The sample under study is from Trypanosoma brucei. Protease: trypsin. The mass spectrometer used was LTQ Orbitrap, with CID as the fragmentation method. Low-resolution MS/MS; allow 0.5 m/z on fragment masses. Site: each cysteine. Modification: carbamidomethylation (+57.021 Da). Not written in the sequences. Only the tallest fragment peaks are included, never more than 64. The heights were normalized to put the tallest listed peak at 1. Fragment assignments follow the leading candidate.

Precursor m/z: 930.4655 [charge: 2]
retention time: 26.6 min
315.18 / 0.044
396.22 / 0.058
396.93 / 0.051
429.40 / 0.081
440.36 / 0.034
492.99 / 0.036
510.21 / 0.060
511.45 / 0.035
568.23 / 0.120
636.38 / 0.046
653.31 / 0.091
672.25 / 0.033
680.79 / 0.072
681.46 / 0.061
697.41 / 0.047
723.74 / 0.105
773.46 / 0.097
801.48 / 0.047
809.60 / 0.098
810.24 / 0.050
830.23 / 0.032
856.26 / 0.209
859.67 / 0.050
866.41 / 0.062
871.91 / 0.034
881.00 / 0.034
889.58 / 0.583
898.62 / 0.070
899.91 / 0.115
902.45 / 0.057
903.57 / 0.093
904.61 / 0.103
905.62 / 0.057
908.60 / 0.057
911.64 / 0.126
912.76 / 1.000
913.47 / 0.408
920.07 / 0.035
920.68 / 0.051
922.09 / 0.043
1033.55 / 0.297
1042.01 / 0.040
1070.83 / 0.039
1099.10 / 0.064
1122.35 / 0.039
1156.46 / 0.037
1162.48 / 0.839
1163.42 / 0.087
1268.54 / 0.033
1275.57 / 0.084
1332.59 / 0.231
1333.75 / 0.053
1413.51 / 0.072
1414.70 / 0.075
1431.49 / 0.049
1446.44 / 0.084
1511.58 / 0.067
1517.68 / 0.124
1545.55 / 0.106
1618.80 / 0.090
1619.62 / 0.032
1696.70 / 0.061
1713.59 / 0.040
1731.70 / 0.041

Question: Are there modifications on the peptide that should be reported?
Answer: Yes, the peptide has oxidation on M10.

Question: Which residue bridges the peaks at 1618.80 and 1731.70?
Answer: Taking the difference yields 112.90, in agreement with leucine or isoleucine (L/I), residue mass 113.08.

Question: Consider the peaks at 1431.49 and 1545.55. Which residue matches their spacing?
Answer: Spacing 114.06 -> asparagine (N), residue mass 114.04.

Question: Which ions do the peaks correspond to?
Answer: 396.22 [b(4)-H2O], 429.40 [y(4)], 510.21 [b(5)-H2O], 568.23 [b(6)-NH3], 672.25 [y(6)], 681.46 [b(7)-NH3], 723.74 [y(13)^2], 773.46 [y(7)], 809.60 [y(15)^2 or b(8)-H2O], 866.41 [y(16)^2], 902.45 [y(8)-H2O], 1033.55 [y(9)], 1162.48 [y(10)], 1163.42 [y(10) isotope], 1275.57 [y(11)], 1332.59 [y(12)], 1333.75 [y(12) isotope], 1413.51 [b(13)-H2O], 1414.70 [b(13)-NH3], 1431.49 [b(13)], 1446.44 [y(13)], 1517.68 [y(14)], 1545.55 [b(14)], 1618.80 [y(15)], 1619.62 [y(15) isotope], 1696.70 [b(16)-NH3], 1731.70 [y(16)]

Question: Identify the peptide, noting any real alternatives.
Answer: QLTANGIEIM(+15.99)TNENPAK, probability 0.99